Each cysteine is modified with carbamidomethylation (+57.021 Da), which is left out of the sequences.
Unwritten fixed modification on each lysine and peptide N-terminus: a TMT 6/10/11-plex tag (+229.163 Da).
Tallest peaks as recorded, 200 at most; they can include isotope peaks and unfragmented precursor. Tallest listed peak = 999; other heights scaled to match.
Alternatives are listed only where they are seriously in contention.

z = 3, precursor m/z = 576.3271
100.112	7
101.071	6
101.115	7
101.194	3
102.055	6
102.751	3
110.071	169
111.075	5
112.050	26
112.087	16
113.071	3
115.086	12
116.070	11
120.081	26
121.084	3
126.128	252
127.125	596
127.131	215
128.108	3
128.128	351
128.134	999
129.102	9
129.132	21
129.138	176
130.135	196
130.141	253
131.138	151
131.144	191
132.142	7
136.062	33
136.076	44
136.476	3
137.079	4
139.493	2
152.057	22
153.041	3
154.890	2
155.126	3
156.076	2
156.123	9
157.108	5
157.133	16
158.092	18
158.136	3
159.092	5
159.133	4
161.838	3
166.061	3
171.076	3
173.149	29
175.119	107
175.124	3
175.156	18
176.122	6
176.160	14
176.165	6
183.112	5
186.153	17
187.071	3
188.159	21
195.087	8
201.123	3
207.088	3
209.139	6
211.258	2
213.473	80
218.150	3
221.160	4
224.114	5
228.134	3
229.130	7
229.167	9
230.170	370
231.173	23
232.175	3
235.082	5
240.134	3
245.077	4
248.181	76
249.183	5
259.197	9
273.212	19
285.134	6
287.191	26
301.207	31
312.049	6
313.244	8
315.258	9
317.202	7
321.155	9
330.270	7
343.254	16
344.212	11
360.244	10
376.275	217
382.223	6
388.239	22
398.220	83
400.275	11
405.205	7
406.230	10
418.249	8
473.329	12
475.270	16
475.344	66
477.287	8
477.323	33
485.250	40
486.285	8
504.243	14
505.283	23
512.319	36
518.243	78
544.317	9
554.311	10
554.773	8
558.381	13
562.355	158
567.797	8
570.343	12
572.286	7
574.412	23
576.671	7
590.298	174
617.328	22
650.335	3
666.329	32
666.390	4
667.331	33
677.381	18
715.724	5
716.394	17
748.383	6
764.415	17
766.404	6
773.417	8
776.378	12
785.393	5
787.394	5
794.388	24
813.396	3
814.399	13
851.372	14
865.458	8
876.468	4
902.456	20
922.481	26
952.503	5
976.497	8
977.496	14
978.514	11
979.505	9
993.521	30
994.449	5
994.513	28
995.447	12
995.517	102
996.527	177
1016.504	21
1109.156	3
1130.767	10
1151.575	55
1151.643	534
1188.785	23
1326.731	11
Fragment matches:
mz,ion
376.275,y1 +K
475.344,y2 +V
574.412,y3 +V
344.212,b1 +N
504.243,b2 +C
617.328,b3 +L
716.394,b4 +V
773.417,b5 +G
902.456,b6 +E
1016.504,b7 +N
102.055,immonium E
110.071,immonium H
230.170,tag ion
126.128,tag reporter
127.125,tag reporter
127.131,tag reporter
128.128,tag reporter
128.134,tag reporter
129.132,tag reporter
129.138,tag reporter
130.135,tag reporter
130.141,tag reporter
131.138,tag reporter
131.144,tag reporter
111.075,immonium H 13C
132.142,tag reporter 13C
231.173,tag ion 13C
232.175,tag ion 13C2
Putative IDs:
1. NCLVGENHVVK | 99%
Molecular formula: C69[13C]8H129N19[15N]2O21S
Calculated monoisotopic mass: 1725.9602 Da
Precursor mass error: -0.4 ppm
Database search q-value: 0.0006
Protein: Tyrosine-protein kinase ABL2 (ABL2, P42684)
Order not shown by the fragments: none

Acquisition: Sample: Homo sapiens. Experimental condition: material: esophageal biopsy; multiplexed: Barrett's esophagus, paired adjacent normal and non-Barrett's control biopsies. Protease used: trypsin. Data were collected on Q Exactive HF-X. Where isotope peaks gave a fragment's charge, it was converted to its singly charged m/z.